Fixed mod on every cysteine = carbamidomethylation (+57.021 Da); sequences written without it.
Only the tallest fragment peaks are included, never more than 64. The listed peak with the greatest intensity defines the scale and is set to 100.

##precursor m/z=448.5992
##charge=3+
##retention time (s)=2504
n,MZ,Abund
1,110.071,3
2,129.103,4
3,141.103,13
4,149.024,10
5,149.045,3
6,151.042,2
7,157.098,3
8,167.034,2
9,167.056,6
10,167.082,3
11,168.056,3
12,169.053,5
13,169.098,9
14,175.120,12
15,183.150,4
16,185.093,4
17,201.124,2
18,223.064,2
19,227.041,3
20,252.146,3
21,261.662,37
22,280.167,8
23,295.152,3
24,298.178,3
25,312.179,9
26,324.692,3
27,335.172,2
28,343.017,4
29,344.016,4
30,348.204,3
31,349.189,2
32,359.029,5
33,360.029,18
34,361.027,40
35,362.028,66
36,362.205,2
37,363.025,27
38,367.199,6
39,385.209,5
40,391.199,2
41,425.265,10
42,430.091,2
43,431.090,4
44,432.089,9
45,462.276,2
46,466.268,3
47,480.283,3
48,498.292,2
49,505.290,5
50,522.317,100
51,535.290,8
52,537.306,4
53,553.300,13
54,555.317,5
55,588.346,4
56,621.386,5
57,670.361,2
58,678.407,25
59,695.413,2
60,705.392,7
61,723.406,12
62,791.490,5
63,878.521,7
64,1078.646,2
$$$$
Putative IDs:
1. PAPSLSLGVPLHR - near certain, 99%
Molecular formula: C61H102N18O16
Precursor error: +2.7 ppm
Protein: RUS family member 1 (RUSF1, Q96GQ5)
Order not shown by the fragments: P1-A2, S4-L5
Interpreted peaks:
| m/z | ion |
|---|---|
| 175.120 | y1+ +R |
| 312.179 | y2+ +H |
| 425.265 | y3+ +L |
| 522.317 | y4+ +P |
| 261.662 | y4++ |
| 621.386 | y5+ +V |
| 678.407 | y6+ +G |
| 791.490 | y7+ +L |
| 878.521 | y8+ +S |
| 1078.646 | y10+ +SL |
| 588.346 | y11++ +P |
| 169.098 | b2+ +PA |
| 466.268 | b5+ +PSL |
| 553.300 | b6+ +S |
| 723.406 | b8+ +LG |
| 295.152 | y2-NH3+ |
| 505.290 | y4-NH3+ |
| 335.172 | b4-H2O+ |
| 535.290 | b6-H2O+ |
| 705.392 | b8-H2O+ |
| 141.103 | a2+ |
| 695.413 | a8+ |
| 129.103 | internal GV-CO |
| 157.098 | internal GV |
| 167.082 | internal PS-H2O |
| 185.093 | internal PS |
| 201.124 | internal SL |
| 280.167 | internal PSL-H2O |
| 298.178 | internal PSL |
| 348.204 | internal PLH |
| 385.209 | internal PSLS |
| 498.292 | internal PSLSL |
| 555.317 | internal PSLSLG |
| 110.071 | H immonium |

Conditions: The sample was obtained from Homo sapiens. Tandem mass spectra were obtained by HCD.